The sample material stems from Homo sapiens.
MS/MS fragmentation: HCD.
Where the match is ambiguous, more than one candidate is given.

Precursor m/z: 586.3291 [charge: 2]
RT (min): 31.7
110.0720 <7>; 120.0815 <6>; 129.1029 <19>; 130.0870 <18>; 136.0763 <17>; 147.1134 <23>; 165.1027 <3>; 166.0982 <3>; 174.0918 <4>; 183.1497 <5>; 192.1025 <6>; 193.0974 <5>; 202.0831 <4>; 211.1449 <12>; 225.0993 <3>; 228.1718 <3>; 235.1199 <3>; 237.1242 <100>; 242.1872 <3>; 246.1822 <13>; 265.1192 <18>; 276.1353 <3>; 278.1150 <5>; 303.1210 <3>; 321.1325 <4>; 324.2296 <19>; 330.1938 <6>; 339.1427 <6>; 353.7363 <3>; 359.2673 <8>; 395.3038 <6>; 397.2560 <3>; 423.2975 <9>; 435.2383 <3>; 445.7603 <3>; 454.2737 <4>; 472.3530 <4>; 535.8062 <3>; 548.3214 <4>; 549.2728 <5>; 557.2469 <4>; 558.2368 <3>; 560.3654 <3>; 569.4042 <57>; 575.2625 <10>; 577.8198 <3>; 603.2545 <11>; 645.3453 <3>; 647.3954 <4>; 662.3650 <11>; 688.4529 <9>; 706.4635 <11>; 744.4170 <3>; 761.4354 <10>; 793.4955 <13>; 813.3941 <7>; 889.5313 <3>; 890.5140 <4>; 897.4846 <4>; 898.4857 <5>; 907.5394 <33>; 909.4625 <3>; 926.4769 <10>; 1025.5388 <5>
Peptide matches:
1) TYNSHPLLVK, probability 99%
Mods: none
Monoisotopic mass: 1170.6397 Da
Error: +3.4 ppm
Share of listed intensity explained: 81%
Cleavages seen: 9 of 9
Protein match: THO complex subunit 2 (THOC2, Q8NI27)
Position in protein: 531-540
Protein's organism: Homo sapiens
Measured neutral mass: 1170.644 Da
Labelled peaks:
147.1134	y(1)
246.1822	y(2)
359.2673	y(3)
472.3530	y(4)
569.4042	y(5)
706.4635	y(6)
353.7363	y(6)^2
793.4955	y(7)
397.2560	y(7)^2
907.5394	y(8)
454.2737	y(8)^2
535.8062	y(9)^2
265.1192	b(2)
603.2545	b(5)
813.3941	b(7)
926.4769	b(8)
1025.5388	b(9)
129.1029	y(1)-H2O
130.0870	y(1)-NH3
228.1718	y(2)-H2O
889.5313	y(8)-H2O
890.5140	y(8)-NH3
445.7603	y(8)-NH3^2
237.1242	a(2)
575.2625	a(5)
898.4857	a(8)
577.8198	p-NH3^2
183.1497	int. PL-CO
202.0831	int. NS
211.1449	int. PL
225.0993	int. SH
235.1199	int. HP
278.1150	int. YN
321.1325	int. NSH-H2O
324.2296	int. PLL
339.1427	int. NSH
423.2975	int. PLLV
435.2383	int. SHPL
110.0720	Imm-H
136.0763	Imm-Y